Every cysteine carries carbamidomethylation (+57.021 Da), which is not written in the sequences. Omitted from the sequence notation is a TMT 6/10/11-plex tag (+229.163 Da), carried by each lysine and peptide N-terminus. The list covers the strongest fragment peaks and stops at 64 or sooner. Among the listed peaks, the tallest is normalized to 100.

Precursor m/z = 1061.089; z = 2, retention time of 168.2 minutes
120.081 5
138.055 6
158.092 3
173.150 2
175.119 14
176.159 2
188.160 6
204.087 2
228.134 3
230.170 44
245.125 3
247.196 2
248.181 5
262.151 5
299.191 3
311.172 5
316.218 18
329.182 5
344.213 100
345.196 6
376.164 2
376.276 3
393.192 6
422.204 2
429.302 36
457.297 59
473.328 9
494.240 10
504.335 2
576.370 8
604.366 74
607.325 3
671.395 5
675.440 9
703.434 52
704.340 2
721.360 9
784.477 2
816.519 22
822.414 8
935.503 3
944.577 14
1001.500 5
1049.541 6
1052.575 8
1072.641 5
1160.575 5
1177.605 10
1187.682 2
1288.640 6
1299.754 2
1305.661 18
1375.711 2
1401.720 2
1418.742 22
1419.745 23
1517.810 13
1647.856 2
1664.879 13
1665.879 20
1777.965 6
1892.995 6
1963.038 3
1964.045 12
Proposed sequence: NIFVLQQNLTNITMSR
Match confidence: near certain
Also possible: none found
Chemical formula: C90[13C]4H158N25[15N]O27S | Monoisotopic mass: 2120.1615 Da | Intensity explained: 88% | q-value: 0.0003 | From protein: Exocyst complex component 4 (EXOC4, Q96A65) | Location: 873-888 | Protein's organism: Homo sapiens | Precursor neutral mass: 2120.163 Da | Order taken from the database: none
Fragment annotation: 344.213 (b(1)) | 604.366 (b(3)) | 457.297 (b(2)) | 703.434 (b(4)) | 230.170 (tag ion) | 429.302 (a(2)) | 1419.745 (y(12) 13C) | 1418.742 (y(12)) | 816.519 (b(5)) | 1665.879 (y(14) 13C) | 1305.661 (y(11)) | 316.218 (a(1)) | 175.119 (y(1)) | 944.577 (b(6)) | 1664.879 (y(14)) | 1517.810 (y(13)) | 1177.605 (y(10)) | 494.240 (y(4)) | 675.440 (a(4)) | 721.360 (y(6)) | 576.370 (a(3)) | 1052.575 (precursor-NH3^2) | 822.414 (y(7)) | 1777.965 (y(15)) | 1049.541 (y(9)) | 1288.640 (y(11)-NH3) | 393.192 (y(3)) | 120.081 (imm F) | 1160.575 (y(10)-NH3) | 1072.641 (b(7)) | 329.182 (int. NLT) | 262.151 (y(2)) | 311.172 (int. NLT-H2O) | 228.134 (int. NL) | 245.125 (y(2)-NH3) | 158.092 (y(1)-NH3) | 607.325 (y(5)) | 935.503 (y(8)) | 1299.754 (b(9)) | 704.340 (y(6)-NH3) | 376.164 (y(3)-NH3) | 1401.720 (y(12)-NH3) | 1647.856 (y(14)-NH3)

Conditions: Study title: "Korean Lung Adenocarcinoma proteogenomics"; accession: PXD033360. The sample was obtained from Homo sapiens. Experimental condition: material: lung tissue; clinical group: never-smoker lung adenocarcinoma without EGFR or ALK alteration; extract: tryptic peptides, high-pH reversed-phase fraction, global proteome; fraction: 5. Proteins were cut into peptides with trypsin. Acquisition: HCD on Q Exactive.